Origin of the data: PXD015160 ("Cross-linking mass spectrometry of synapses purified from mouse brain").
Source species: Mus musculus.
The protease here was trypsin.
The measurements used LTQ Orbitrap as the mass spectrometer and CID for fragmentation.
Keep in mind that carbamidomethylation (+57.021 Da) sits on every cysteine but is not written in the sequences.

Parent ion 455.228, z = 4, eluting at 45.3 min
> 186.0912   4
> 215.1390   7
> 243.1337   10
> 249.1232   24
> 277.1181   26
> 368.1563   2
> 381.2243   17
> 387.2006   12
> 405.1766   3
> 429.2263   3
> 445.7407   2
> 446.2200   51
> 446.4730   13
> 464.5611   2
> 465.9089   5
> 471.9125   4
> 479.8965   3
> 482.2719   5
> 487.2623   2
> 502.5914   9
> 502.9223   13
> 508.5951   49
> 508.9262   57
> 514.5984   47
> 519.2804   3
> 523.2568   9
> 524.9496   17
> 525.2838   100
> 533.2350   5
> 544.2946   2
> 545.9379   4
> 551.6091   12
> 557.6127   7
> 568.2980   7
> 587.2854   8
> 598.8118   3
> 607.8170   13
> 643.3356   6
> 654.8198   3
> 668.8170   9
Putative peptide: FEQQAGLRDAGYTPHK
Estimated confidence: near certain
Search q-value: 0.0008
Peaks accounted for:
> 186.0912   4 [unknown]
> 215.1390   7 [unknown]
> 243.1337   10 [unknown]
> 249.1232   24 [a2]
> 277.1181   26 [b2]
> 368.1563   2 [unknown]
> 381.2243   17 [y3]
> 387.2006   12 [y7 2+]
> 405.1766   3 [b3]
> 429.2263   3 [y12 3+]
> 445.7407   2 [unknown]
> 446.2200   51 [unknown]
> 446.4730   13 [unknown]
> 464.5611   2 [unknown]
> 465.9089   5 [unknown]
> 471.9125   4 [y13 3+]
> 479.8965   3 [unknown]
> 482.2719   5 [y4]
> 487.2623   2 [unknown]
> 502.5914   9 [unknown]
> 502.9223   13 [unknown]
> 508.5951   49 [unknown]
> 508.9262   57 [unknown]
> 514.5984   47 [y14 3+]
> 519.2804   3 [unknown]
> 523.2568   9 [b9 2+]
> 524.9496   17 [unknown]
> 525.2838   100 [unknown]
> 533.2350   5 [b4]
> 544.2946   2 [unknown]
> 545.9379   4 [unknown]
> 551.6091   12 [unknown]
> 557.6127   7 [y15 3+]
> 568.2980   7 [unknown]
> 587.2854   8 [b11 2+]
> 598.8118   3 [y11-H2O 2+]
> 607.8170   13 [y11 2+]
> 643.3356   6 [y12 2+]
> 654.8198   3 [unknown]
> 668.8170   9 [b12 2+]